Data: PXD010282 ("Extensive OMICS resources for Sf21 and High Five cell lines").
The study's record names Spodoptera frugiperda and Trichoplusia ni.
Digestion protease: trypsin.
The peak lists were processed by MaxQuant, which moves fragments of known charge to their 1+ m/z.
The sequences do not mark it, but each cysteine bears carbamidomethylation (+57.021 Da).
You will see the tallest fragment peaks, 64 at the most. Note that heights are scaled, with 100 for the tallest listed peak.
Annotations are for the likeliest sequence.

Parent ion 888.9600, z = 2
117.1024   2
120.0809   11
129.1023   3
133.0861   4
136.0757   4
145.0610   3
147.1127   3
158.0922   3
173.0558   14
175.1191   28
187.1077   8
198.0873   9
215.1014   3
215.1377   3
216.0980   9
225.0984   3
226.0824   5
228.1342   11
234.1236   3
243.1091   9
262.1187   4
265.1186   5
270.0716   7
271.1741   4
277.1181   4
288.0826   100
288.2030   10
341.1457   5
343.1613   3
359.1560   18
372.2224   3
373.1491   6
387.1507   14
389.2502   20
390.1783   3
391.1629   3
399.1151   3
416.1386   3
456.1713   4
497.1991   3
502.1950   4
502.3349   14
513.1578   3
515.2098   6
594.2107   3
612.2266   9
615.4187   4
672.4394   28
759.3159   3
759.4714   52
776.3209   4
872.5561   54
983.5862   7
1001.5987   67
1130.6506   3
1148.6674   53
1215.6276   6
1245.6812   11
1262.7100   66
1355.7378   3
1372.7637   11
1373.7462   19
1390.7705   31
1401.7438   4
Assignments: {"175.1191": "y1 +R", "288.2030": "y2 +L", "389.2502": "y3 +T", "502.3349": "y4 +L", "615.4187": "y5 +L", "672.4394": "y6 +G", "759.4714": "y7 +S", "872.5561": "y8 +L", "1001.5987": "y9 +E", "1148.6674": "y10 +F", "1262.7100": "y11 +N", "1390.7705": "y12 +Q", "173.0558": "b2 +DG", "288.0826": "b3 +D", "387.1507": "b4 +V", "515.2098": "b5 +Q", "776.3209": "b7 +NF", "158.0922": "y1-17", "271.1741": "y2-17", "372.2224": "y3-17", "983.5862": "y9-18", "1130.6506": "y10-18", "1245.6812": "y11-17", "1372.7637": "y12-18", "1373.7462": "y12-17", "270.0716": "b3-18", "497.1991": "b5-18", "612.2266": "b6-17", "145.0610": "a2", "359.1560": "a4", "187.1077": "internal DV-28", "215.1014": "internal DV", "215.1377": "internal LT", "228.1342": "internal VQ", "234.1236": "internal NF-28", "243.1091": "internal QN", "262.1187": "internal NF", "277.1181": "internal FE", "343.1613": "internal DVQ", "373.1491": "internal NFE-18", "390.1783": "internal QNF", "391.1629": "internal NFE", "120.0809": "F immonium"}
Candidate: DGDVQNFELSGLLTLR
Probability correct: 99%
Other possibilities: none
Modified residues: none
Mass error: +0.0 ppm
Backbone bonds with an ion: 14 of 15
Neutral mass: 1775.905 Da